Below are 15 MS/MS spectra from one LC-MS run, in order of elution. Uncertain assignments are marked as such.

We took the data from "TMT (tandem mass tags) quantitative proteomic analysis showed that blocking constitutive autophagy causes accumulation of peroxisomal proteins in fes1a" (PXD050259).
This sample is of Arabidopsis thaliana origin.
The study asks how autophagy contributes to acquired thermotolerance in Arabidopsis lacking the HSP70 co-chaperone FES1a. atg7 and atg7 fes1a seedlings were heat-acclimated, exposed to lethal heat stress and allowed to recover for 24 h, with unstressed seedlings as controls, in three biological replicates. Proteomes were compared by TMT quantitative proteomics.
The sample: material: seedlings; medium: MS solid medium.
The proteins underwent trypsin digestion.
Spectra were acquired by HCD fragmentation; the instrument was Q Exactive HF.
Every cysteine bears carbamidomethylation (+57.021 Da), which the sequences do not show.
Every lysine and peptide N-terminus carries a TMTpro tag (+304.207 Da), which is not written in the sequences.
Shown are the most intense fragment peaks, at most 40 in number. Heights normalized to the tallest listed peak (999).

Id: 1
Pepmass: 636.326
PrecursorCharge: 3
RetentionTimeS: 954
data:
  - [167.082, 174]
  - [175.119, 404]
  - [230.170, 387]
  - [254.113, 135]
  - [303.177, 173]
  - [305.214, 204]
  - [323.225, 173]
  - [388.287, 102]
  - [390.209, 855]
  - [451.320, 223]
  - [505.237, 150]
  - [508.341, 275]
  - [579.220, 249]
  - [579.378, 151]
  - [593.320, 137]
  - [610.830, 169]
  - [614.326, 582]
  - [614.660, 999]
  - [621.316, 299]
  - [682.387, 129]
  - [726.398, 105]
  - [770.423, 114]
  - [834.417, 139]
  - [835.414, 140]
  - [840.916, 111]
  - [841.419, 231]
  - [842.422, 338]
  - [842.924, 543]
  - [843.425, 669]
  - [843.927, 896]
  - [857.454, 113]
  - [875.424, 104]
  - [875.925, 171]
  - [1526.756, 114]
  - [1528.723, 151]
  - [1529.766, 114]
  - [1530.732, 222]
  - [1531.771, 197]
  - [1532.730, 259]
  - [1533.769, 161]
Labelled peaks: 175.12 y1 | 305.21 whole tag | 390.21 y3 | 505.24 y4 | 593.32 a3 | 614.33 prec-64^3+ | 614.66 prec-64^3+ isotope | 621.32 b3
Proposed sequence: SNDM[+15.9949]KAEDTNR as its M+2 isotope
Estimated confidence: 55%
Measured neutral mass: 1905.956 Da (M+2 peak)

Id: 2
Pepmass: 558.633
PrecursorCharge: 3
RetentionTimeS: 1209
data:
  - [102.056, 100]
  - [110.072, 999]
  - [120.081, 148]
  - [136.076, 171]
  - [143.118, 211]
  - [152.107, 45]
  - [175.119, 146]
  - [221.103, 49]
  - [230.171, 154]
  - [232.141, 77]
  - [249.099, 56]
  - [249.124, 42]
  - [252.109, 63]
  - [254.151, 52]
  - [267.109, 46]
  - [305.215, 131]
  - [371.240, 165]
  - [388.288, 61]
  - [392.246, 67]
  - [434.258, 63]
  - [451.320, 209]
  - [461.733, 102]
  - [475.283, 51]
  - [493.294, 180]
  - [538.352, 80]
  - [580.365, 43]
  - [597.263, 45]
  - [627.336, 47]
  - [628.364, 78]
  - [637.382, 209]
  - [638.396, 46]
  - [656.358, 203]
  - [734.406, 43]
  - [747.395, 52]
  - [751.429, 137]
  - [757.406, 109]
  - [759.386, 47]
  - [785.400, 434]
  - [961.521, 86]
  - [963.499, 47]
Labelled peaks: 102.06 immonium E | 110.07 immonium H | 136.08 immonium Y | 249.10 int. EH-18 | 252.11 int. HN | 267.11 int. EH | 305.22 whole tag | 392.25 b1 | 451.32 y1 | 461.73 b5^2+ | 475.28 b2-18 | 493.29 b2 | 580.37 y2 | 628.36 a3 | 637.38 y3 | 656.36 b3 | 734.41 y4-17 | 751.43 y4 | 757.41 a4 | 785.40 b4
Proposed sequence: STYEHNGEK as its M+1 isotope
Estimated confidence: 99%
Theoretical neutral mass: 1671.8713 Da
Bonds covered: 8 of 8
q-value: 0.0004
Measured neutral mass: 1672.877 Da (M+1 peak)

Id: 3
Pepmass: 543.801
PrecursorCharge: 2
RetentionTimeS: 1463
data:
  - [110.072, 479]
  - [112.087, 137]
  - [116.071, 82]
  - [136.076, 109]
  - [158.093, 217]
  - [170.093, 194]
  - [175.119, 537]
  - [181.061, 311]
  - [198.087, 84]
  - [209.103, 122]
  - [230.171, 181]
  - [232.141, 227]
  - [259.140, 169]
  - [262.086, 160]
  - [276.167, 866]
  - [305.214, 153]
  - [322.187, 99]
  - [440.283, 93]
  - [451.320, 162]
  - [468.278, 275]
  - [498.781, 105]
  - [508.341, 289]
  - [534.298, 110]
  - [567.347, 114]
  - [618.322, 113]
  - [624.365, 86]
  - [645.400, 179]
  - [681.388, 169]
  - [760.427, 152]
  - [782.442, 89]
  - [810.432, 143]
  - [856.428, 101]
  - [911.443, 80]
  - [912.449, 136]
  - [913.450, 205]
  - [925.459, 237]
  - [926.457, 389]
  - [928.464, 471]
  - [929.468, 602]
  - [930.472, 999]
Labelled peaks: 112.09 immonium R-17 | 136.08 immonium Y | 158.09 y1-17 | 175.12 y1 | 259.14 y2-17 | 276.17 y2 | 305.21 whole tag | 440.28 a1 | 468.28 b1 | 534.30 prec-18^2+ | 567.35 b2 | 618.32 y6 | 624.37 b3 | 681.39 b4 | 782.44 a5 | 810.43 b5
Proposed sequence: YVGGETR as its M+1 isotope
Estimated confidence: 99%
Theoretical neutral mass: 1084.5838 Da
Bonds covered: 6 of 6
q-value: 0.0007
Measured neutral mass: 1085.587 Da (M+1 peak)

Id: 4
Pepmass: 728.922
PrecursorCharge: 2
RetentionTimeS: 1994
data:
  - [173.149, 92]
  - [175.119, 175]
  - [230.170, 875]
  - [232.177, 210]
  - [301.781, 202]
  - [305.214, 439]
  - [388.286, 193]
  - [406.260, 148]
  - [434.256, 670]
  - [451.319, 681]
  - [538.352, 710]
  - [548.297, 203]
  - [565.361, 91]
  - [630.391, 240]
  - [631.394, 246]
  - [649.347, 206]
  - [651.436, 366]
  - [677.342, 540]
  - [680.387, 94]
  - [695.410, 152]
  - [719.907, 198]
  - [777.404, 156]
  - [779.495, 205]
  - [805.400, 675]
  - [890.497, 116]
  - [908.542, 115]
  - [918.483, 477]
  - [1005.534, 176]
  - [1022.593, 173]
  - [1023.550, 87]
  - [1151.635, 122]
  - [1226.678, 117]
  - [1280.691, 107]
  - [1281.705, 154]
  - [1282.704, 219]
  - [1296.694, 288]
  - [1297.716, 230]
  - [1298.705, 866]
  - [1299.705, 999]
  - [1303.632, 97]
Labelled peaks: 305.21 whole tag | 406.26 a1 | 434.26 b1 | 451.32 y1 | 538.35 y2 | 548.30 b2 | 649.35 a3 | 651.44 y3 | 677.34 b3 | 719.91 prec-17^2+ | 777.40 a4 | 779.50 y4 | 805.40 b4 | 908.54 y5 | 918.48 b5
Proposed sequence: ENEQLSK as its M+1 isotope
Estimated confidence: 99%
Theoretical neutral mass: 1454.8226 Da
Bonds covered: 6 of 6
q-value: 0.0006
Measured neutral mass: 1455.829 Da (M+1 peak)

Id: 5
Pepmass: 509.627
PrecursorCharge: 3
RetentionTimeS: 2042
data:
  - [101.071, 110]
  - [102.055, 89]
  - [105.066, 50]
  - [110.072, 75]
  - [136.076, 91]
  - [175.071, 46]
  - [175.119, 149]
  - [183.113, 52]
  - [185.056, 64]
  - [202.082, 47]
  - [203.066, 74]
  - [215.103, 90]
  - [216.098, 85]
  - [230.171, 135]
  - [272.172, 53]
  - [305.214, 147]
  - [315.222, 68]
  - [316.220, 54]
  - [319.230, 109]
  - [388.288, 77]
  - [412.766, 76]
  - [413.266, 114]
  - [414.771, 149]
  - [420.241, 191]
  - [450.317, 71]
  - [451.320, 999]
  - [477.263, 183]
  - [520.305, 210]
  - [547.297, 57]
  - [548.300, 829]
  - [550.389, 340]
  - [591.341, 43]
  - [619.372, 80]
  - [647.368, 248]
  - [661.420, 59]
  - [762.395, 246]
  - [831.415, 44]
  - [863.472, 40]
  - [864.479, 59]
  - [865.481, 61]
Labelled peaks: 101.07 immonium Q | 175.07 int. DS-28 | 185.06 int. DS-18 | 203.07 int. DS | 215.10 int. VD | 216.10 int. SQ | 305.21 whole tag | 420.24 b1 | 451.32 y1 | 477.26 b2 | 520.31 a3 | 548.30 b3 | 550.39 y2 | 619.37 a4 | 647.37 b4 | 661.42 y3-17 | 762.40 b5 | 831.42 b6-18 | 863.47 y5-17
Proposed sequence: N[+0.9840]GAVDSQVK
Estimated confidence: 99%
Theoretical neutral mass: 1525.8597 Da
Bonds covered: 7 of 8
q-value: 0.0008
Measured neutral mass: 1525.859 Da

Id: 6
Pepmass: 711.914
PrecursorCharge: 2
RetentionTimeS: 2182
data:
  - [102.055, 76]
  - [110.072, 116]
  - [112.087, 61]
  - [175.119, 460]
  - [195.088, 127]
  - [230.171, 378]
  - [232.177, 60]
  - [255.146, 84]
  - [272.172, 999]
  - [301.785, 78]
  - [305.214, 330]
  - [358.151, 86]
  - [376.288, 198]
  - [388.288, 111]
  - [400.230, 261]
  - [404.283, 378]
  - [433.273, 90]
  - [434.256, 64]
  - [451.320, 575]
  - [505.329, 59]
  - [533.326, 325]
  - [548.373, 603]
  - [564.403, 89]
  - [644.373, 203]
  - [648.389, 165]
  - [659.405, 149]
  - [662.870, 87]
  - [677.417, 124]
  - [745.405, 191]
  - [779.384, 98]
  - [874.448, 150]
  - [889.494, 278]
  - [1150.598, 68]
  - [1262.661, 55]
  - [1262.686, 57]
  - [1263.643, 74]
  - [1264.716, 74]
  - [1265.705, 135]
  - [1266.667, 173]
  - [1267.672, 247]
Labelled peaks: 102.06 immonium E | 305.21 whole tag | 376.29 a1 | 404.28 b1 | 451.32 y1 | 505.33 a2 | 533.33 b2 | 548.37 y2 | 659.41 y3-18 | 677.42 y3 | 745.41 b4 | 874.45 b5 | 889.49 y5
Proposed sequence: VEPDEPK as its M+1 isotope
Estimated confidence: 98%
Theoretical neutral mass: 1420.8059 Da
Bonds covered: 5 of 6
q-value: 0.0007
Measured neutral mass: 1421.813 Da (M+1 peak)

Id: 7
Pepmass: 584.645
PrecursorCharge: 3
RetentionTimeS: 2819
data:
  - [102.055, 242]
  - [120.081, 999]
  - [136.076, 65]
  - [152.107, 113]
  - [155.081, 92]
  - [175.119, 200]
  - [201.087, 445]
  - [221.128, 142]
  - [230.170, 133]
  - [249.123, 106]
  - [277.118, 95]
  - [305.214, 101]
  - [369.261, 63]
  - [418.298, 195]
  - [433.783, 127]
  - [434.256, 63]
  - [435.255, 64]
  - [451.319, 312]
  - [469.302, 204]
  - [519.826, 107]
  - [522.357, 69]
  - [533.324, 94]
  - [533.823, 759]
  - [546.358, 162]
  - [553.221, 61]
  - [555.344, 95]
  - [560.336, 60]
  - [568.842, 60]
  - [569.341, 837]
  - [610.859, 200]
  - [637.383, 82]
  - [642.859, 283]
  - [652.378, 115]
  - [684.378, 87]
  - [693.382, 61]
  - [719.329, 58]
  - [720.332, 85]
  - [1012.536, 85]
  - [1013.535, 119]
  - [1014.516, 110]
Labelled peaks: 102.06 immonium E | 120.08 immonium F | 201.09 y2-18 | 221.13 int. TF-28 | 249.12 int. TF | 277.12 int. FE | 305.21 whole tag | 369.26 b1^2+ | 433.78 b2^2+ | 469.30 b3^2+ | 533.82 b4^2+ | 560.34 b5-18^2+ | 569.34 b5^2+ | 642.86 b6^2+ | 684.38 b7-18^2+ | 693.38 b7^2+
Proposed sequence: KEAEAM[+15.9949]TFEA as its M+1 isotope
Estimated confidence: 99%
Theoretical neutral mass: 1749.9104 Da
Bonds covered: 7 of 9
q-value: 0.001
Measured neutral mass: 1750.913 Da (M+1 peak)

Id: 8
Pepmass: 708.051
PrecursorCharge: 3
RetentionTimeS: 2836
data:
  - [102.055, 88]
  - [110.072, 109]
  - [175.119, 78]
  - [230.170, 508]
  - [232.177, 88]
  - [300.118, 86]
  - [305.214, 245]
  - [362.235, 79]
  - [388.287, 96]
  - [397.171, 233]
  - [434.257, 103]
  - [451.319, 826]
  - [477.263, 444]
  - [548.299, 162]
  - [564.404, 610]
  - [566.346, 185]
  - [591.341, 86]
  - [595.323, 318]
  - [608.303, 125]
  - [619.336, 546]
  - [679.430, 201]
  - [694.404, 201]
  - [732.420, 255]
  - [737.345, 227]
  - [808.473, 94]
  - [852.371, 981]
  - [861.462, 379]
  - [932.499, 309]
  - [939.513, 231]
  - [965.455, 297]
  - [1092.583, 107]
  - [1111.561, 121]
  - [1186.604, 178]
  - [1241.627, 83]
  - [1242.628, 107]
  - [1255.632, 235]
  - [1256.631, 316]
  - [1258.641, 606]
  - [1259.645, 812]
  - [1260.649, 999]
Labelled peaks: 102.06 immonium E | 300.12 int. PSD | 305.21 whole tag | 397.17 int. PPSD | 434.26 b1 | 451.32 y1 | 548.30 b2 | 566.35 y2 | 591.34 a3 | 595.32 y8^2+ | 619.34 b3 | 694.40 y3 | 732.42 b4 | 861.46 b5 | 932.50 b6 | 1092.58 y7
Proposed sequence: ENAIEAPPSDVQDK as its M+1 isotope
Estimated confidence: 99%
Theoretical neutral mass: 2120.1247 Da
Bonds covered: 10 of 13
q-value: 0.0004
Measured neutral mass: 2121.131 Da (M+1 peak)

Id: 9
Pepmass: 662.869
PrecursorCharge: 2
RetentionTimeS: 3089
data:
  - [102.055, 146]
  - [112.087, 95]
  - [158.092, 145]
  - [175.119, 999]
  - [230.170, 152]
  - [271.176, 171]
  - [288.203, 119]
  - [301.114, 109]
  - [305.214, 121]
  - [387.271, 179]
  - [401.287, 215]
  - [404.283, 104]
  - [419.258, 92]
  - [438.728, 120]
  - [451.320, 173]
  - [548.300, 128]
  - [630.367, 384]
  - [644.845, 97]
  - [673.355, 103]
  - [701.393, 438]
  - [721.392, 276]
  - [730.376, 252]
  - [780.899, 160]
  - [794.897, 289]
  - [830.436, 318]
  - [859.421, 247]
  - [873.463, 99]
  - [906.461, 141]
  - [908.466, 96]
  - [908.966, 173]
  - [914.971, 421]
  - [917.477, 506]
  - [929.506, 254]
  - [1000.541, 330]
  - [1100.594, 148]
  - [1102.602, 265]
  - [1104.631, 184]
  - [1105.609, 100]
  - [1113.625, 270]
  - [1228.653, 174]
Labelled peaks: 102.06 immonium E | 112.09 immonium R-17 | 158.09 y1-17 | 175.12 y1 | 271.18 y2-17 | 288.20 y2 | 305.21 whole tag | 387.27 y3 | 404.28 b1 | 630.37 prec-64^2+ | 873.46 b6-64
Proposed sequence: VAEAM[+15.9949]DVLR as its M+1 isotope
Estimated confidence: 99%
Theoretical neutral mass: 1322.7189 Da
Bonds covered: 4 of 8
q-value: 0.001
Measured neutral mass: 1323.723 Da (M+1 peak)

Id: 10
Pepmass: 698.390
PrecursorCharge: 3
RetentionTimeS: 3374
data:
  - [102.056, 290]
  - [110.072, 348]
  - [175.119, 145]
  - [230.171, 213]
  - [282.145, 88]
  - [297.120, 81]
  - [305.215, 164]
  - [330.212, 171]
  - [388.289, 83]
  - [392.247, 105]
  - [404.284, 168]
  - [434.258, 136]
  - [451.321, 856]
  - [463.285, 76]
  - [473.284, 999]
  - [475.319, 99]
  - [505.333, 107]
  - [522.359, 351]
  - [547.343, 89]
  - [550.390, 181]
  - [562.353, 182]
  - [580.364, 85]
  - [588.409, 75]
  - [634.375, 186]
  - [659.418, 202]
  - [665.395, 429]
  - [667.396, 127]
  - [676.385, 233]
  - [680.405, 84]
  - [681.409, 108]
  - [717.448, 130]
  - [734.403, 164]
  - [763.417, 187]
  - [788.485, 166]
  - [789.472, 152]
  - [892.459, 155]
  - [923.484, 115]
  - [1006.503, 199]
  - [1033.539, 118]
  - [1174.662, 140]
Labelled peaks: 102.06 immonium E | 110.07 immonium H | 305.22 whole tag | 330.21 y3^2+ | 434.26 b1 | 451.32 y1 | 505.33 y2-17 | 522.36 y2 | 547.34 b2 | 659.42 y3 | 676.39 b3 | 789.47 b4 | 1033.54 b6
Proposed sequence: EIELEDGETIHAK as its M+1 isotope
Estimated confidence: 99%
Theoretical neutral mass: 2091.1345 Da
Bonds covered: 8 of 12
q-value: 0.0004
Measured neutral mass: 2092.148 Da (M+1 peak)

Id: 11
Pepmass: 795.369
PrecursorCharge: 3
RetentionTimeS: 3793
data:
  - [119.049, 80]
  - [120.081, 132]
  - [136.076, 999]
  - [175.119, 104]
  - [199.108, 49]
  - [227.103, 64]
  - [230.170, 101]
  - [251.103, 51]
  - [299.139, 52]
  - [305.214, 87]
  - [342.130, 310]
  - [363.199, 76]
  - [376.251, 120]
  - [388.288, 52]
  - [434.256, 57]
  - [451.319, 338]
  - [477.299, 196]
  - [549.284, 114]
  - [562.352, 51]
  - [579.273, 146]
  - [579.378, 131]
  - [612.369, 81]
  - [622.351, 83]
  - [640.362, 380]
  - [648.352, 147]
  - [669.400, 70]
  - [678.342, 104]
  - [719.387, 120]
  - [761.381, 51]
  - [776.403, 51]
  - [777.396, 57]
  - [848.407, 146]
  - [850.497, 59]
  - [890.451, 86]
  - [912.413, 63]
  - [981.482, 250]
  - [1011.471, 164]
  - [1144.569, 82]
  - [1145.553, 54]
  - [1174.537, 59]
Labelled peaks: 136.08 immonium Y | 175.12 y1 | 199.11 int. PE-28 | 227.10 int. PE | 251.10 int. YS | 305.21 whole tag | 342.13 int. PED | 363.20 y3 | 376.25 b1 | 477.30 b2 | 579.27 y5 | 612.37 a3 | 622.35 b3-18 | 640.36 b3 | 678.34 y6 | 761.38 y7-64 | 848.41 y8-64 | 912.41 y8 | 981.48 b6 | 1011.47 y9-64 | 1174.54 y10-64
Proposed sequence: ATYPEDYYYSM[+15.9949]VSESTR as its M+2 isotope
Estimated confidence: 99%
Theoretical neutral mass: 2381.0694 Da
Bonds covered: 9 of 16
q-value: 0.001
Measured neutral mass: 2383.085 Da (M+2 peak)

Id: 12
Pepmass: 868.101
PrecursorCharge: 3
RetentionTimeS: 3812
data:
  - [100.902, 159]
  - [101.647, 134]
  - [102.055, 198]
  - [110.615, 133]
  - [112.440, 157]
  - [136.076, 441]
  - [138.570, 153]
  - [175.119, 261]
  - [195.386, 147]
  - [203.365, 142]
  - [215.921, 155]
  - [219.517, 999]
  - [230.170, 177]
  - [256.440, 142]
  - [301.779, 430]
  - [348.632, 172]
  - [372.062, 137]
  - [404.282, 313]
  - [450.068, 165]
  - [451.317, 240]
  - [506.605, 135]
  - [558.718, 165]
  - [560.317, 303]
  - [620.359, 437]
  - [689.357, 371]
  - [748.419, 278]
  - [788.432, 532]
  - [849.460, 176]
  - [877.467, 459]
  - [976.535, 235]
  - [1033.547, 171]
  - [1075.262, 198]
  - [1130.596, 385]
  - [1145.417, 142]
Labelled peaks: 102.06 immonium E | 136.08 immonium Y | 175.12 y1 | 404.28 b1 | 560.32 y5 | 620.36 b3 | 689.36 y6 | 748.42 b4 | 788.43 y7 | 877.47 b5 | 976.54 b6 | 1033.55 b7 | 1130.60 y10
Proposed sequence: VSEQEVGM[+15.9949]YQNEVVESQGIR as its M+1 isotope
Estimated confidence: 98%
Theoretical neutral mass: 2600.2713 Da
Bonds covered: 11 of 19
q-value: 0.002
Measured neutral mass: 2601.281 Da (M+1 peak)

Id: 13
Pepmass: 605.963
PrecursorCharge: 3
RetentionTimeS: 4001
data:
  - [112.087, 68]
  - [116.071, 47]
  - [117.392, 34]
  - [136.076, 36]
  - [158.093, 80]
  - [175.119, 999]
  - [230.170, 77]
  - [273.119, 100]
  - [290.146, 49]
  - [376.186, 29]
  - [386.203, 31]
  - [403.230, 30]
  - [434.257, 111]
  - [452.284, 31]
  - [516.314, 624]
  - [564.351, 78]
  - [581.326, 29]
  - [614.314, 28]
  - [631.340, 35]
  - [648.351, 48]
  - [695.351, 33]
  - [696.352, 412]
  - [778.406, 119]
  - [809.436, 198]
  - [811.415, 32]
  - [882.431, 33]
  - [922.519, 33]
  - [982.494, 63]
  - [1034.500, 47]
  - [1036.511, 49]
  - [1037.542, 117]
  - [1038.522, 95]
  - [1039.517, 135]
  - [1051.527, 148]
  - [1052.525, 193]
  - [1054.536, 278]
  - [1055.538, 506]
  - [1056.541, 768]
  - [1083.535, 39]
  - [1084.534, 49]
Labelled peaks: no assignments
Proposed sequence: unidentified
Measured neutral mass: 1814.867 Da

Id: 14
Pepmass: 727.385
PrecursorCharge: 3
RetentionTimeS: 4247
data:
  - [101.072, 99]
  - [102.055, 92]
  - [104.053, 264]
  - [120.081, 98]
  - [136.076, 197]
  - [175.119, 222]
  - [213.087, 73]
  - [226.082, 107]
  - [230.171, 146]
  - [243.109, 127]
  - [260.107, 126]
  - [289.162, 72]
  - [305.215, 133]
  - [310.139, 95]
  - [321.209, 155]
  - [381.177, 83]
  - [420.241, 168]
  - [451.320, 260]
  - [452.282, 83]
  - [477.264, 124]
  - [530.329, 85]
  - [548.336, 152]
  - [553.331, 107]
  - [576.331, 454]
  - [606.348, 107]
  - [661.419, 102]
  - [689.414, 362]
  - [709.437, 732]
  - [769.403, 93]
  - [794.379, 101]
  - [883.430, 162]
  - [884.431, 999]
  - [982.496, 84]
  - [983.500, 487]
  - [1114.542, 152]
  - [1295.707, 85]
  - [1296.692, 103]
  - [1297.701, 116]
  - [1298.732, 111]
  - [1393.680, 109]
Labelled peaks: 102.06 immonium E | 136.08 immonium Y | 175.12 y1 | 289.16 y2 | 305.22 whole tag | 310.14 int. PPD | 381.18 int. PPDA | 420.24 b1 | 477.26 b2 | 548.34 a3 | 576.33 b3 | 661.42 a4 | 689.41 b4 | 794.38 y6
Proposed sequence: N[+0.9840]GVIPPDATTLNYVENR as its M+2 isotope
Estimated confidence: 40%
Measured neutral mass: 2179.133 Da (M+2 peak)

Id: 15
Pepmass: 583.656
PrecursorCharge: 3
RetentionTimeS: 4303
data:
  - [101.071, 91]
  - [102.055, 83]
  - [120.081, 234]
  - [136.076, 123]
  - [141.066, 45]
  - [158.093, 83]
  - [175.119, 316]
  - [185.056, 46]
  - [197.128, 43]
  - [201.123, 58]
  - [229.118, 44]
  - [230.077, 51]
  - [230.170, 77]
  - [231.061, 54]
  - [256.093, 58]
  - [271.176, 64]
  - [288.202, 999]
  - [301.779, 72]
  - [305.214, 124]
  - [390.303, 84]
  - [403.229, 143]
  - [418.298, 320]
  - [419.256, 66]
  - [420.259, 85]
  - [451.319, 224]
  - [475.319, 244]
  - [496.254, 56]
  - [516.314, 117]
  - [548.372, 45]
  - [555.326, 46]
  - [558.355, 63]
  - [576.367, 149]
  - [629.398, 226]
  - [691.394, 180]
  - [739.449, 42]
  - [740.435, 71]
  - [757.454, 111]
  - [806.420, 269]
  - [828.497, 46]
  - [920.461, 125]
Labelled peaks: 101.07 immonium Q | 158.09 y1-17 | 175.12 y1 | 201.12 int. LD-28 | 229.12 int. LD | 230.08 int. DN | 231.06 int. DD | 271.18 y2-17 | 288.20 y2 | 305.21 whole tag | 390.30 a1 | 403.23 y3 | 418.30 b1 | 475.32 b2 | 516.31 y4 | 548.37 a3 | 558.36 b3-18 | 576.37 b3 | 629.40 y5 | 691.39 b4 | 739.45 y6-18 | 740.44 y6-17 | 757.45 y6 | 806.42 b5 | 828.50 y7 | 920.46 b6
Proposed sequence: LGTDDNAQLLDIR as its M+1 isotope
Estimated confidence: 99%
Theoretical neutral mass: 1746.9437 Da
Bonds covered: 12 of 12
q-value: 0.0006
Measured neutral mass: 1747.946 Da (M+1 peak)